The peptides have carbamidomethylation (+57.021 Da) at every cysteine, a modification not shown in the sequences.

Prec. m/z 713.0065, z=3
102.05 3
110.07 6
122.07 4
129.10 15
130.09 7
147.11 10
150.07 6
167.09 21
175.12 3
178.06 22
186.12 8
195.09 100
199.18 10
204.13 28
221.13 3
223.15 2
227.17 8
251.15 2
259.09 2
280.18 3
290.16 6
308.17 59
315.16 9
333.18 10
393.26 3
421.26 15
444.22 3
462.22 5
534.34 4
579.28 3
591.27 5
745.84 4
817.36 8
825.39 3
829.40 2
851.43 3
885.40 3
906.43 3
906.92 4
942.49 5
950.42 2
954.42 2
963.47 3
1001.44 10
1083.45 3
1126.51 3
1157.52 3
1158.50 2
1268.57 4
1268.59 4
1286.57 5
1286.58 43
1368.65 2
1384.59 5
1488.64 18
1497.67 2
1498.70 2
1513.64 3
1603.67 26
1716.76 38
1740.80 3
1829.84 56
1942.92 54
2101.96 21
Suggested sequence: GHLLLDSDERPSPEEEEGK
Probability: 99%
Modified residues: none
Formula: C89H141N25O36
Intensity explained: 84%
Backbone bonds with an ion: 14 of 18
Order not shown by the fragments: G1-H2, S7-D8, P11-S12, P13-E14
Fragment annotation: b2 195.09, b3 308.17, y16 1829.84, y17 1942.92, y11 1286.58, y15 1716.76, y2 204.13, y14 1603.67, y3 2+ 167.09, y13 1488.64, b4 421.26, y1-H2O 129.10, internal LL-CO 199.18, y9 1001.44, y1 147.11, y3 333.18, y3-H2O 315.16, internal LL 227.17, y2-H2O 186.12, y7 817.36, y1-NH3 130.09, b3-H2O 290.16, immonium H 110.07, y4 462.22, y12-NH3 1384.59, y5 591.27, b5 534.34, y11-H2O 1268.57, y16-H2O 2+ M+1 906.92, b8 851.43, y10 2+ 579.28, a4 393.26, immonium E 102.05, a3 280.18, y16-H2O 2+ 906.43, internal HL-CO 223.15, internal HL 251.15

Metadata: Protease: trypsin. The experiment used Orbitrap Fusion Lumos as its mass spectrometer.